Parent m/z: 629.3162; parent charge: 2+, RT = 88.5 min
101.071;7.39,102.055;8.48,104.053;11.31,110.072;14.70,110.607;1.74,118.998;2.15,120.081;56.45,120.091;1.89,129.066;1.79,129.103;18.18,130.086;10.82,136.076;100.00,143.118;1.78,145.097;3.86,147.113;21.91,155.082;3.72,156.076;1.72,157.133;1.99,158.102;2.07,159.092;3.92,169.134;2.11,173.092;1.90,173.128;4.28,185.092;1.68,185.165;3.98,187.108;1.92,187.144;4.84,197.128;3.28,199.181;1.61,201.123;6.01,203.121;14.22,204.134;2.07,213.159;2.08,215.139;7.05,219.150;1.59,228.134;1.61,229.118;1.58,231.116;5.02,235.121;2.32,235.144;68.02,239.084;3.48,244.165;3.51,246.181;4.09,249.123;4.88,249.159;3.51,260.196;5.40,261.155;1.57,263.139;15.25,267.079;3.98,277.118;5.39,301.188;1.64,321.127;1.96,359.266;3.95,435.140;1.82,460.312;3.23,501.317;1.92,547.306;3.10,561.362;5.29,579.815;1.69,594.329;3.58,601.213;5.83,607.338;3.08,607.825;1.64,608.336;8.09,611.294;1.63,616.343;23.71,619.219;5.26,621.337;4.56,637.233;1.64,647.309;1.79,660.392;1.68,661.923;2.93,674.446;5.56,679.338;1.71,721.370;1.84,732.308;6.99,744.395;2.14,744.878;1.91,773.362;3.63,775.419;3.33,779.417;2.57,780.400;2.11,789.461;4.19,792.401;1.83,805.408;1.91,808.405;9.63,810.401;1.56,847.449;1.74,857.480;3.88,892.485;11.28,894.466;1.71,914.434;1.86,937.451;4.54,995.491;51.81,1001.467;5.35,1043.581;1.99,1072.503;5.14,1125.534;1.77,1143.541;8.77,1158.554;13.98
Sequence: VYCCDLTTLVK [0.99]
PTMs: none
Chemical formula: C55H92N12O17S2
Theoretical neutral mass: 1256.6145 Da
Bond coverage: 9 of 10
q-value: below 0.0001
Stretches of unproven order: C4-D5
Fragment ions:
147.113 y1
246.181 y2
359.266 y3
460.312 y4
561.362 y5
674.446 y6
892.485 y8
995.491 y9
1158.554 y10
263.139 b2
129.103 y1-H2O
130.086 y1-NH3
235.144 a2
185.165 LV-CO internal
187.144 LT-CO internal
197.128 LT-H2O internal
201.123 DL-CO internal
213.159 LV internal
215.139 LT internal
229.118 DL internal
239.084 YC-CO internal
267.079 YC internal
435.140 CCDL internal
136.076 imm(Y)

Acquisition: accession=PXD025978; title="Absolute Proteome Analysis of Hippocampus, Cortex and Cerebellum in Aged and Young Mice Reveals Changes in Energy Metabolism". Organism(s): Mus musculus. Sample details: strain: C57BL/10J; extract: SDS lysate, MED FASP LysC and trypsin digest. Cleavage enzyme: trypsin. Peptides were fragmented with HCD and the spectra were recorded on Q Exactive HF.